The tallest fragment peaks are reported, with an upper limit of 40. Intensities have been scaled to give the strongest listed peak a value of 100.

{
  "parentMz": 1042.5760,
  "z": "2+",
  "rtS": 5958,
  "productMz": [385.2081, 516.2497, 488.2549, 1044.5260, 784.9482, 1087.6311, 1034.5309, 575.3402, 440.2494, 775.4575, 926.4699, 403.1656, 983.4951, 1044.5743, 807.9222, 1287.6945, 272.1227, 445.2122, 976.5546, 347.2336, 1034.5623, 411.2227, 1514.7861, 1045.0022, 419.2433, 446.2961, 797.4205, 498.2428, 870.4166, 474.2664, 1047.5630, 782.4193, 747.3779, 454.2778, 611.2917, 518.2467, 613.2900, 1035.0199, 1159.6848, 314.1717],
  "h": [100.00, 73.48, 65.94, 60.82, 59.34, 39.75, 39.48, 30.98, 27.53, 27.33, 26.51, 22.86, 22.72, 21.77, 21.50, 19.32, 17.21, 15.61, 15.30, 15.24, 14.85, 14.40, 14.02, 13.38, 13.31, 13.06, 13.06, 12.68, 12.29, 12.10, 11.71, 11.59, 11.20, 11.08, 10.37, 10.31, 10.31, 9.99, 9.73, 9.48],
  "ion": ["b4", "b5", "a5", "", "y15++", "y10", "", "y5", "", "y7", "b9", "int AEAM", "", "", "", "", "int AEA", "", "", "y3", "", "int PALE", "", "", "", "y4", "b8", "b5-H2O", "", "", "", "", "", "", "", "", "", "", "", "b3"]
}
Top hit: LAEAMPALEAALQSLEVLSK - 99%
Modifications: none; Molecular formula: C92H158N22O30S; Precursor mass error: +6.7 ppm; Matched intensity: 56%; Backbone bonds with an ion: 10 of 19; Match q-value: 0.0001; Precursor neutral mass: 2083.137 Da; Order not fixed by the main ion series: L1-E3, P6-L8, A11-Q13, S14-L15, L18-K20

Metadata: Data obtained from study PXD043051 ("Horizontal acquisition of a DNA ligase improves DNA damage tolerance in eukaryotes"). The biological material was derived from Adineta vaga. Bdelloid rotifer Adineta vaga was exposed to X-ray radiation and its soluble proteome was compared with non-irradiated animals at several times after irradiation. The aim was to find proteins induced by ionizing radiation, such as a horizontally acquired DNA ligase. Recorded for this sample: material: whole animal soluble protein extract. Cleaved with trypsin. Spectrometer: timsTOF Pro.